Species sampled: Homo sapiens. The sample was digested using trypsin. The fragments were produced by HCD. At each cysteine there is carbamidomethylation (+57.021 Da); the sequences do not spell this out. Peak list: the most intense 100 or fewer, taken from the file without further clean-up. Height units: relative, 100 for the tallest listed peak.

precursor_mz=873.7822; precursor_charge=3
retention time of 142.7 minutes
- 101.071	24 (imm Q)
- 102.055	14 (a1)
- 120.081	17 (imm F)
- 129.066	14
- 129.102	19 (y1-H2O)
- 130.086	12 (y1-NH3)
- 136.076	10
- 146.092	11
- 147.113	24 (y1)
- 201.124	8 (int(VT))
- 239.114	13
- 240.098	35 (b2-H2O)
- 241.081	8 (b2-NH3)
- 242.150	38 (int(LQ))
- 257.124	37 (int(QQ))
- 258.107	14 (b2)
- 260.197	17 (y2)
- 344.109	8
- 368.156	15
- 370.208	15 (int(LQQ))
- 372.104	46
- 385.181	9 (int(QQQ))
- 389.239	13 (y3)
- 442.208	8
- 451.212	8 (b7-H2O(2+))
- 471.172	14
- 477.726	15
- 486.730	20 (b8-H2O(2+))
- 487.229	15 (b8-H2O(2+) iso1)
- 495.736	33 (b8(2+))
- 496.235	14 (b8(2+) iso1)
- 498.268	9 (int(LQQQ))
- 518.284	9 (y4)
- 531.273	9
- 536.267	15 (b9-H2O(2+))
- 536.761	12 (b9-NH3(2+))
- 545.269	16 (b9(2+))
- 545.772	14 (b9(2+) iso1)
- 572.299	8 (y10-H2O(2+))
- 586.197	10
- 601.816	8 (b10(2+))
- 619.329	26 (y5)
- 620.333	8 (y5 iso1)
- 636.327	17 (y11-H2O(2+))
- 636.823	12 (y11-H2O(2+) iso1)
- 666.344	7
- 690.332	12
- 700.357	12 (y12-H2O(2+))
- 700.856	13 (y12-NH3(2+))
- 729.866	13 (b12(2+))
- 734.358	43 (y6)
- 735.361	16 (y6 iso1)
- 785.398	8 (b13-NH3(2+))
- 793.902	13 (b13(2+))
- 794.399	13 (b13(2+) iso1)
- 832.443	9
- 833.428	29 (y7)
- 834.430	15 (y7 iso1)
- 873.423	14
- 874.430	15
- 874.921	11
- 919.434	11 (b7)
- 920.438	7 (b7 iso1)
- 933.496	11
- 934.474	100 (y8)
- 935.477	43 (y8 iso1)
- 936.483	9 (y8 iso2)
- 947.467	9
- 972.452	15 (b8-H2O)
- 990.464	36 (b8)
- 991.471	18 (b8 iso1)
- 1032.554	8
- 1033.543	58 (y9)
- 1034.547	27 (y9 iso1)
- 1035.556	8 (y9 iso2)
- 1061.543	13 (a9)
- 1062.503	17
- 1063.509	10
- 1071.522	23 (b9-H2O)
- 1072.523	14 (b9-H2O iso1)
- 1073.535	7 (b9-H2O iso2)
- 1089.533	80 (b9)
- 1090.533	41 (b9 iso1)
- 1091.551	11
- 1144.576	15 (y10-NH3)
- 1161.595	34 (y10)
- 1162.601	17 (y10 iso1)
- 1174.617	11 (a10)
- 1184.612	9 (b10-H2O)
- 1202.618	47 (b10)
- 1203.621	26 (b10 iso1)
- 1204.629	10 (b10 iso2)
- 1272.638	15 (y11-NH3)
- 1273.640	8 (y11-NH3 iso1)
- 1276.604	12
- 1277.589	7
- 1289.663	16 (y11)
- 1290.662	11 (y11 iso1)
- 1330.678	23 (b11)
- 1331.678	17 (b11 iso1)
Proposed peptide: EQFERQTAVLQQQVTVN[Deamidated]TEELK
Certainty: 99%
Modifications: deamidation on N17 | Calculated mass: 2618.3188 Da | Mass error: +2.3 ppm | Bonds covered: 16 of 21 | From protein: Keratin, type I cytoskeletal 20 (KRT20, P35900) | Protein's organism: Homo sapiens | Observed mass: 2618.325 Da